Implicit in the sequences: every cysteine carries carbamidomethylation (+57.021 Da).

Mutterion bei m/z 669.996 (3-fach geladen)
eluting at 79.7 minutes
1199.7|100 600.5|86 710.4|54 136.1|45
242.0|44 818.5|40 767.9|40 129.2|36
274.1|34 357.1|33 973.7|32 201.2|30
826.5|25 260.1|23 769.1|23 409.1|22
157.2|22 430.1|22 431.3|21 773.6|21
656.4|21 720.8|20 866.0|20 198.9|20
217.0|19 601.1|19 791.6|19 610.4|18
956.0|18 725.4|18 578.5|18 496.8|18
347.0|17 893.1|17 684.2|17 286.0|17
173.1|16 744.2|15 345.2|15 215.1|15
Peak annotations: 578.5: y5, 725.4: y6, 826.5: y7, 973.7: y8, 1199.7: y10, 600.5: y10^2+, 710.4: y12^2+, 767.9: y13^2+, 818.5: y14^2+, 260.1: b3, 129.2: y1-18, 866.0: y15-18^2+, 345.2: a4, 136.1: Y immonium
Putative peptide: GSDLTDGYPEFTFGVFKK
Conf.: 99%
Modified residues: none; Molecular formula: C94H134N20O29; Monoisotopic mass: 2006.9626 Da; Matched intensity: 50%; Bonds covered: 9 of 17; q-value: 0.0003; Neutral mass: 2006.966 Da

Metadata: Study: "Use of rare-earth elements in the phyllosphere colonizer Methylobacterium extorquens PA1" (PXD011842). The sample was obtained from Methylorubrum extorquens PA1. Sample conditions: strain: PA1; material: bacterial cells. enzyme=trypsin. Acquired on Orbitrap Fusion with HCD. Fragment m/z values are accurate only to about 0.5.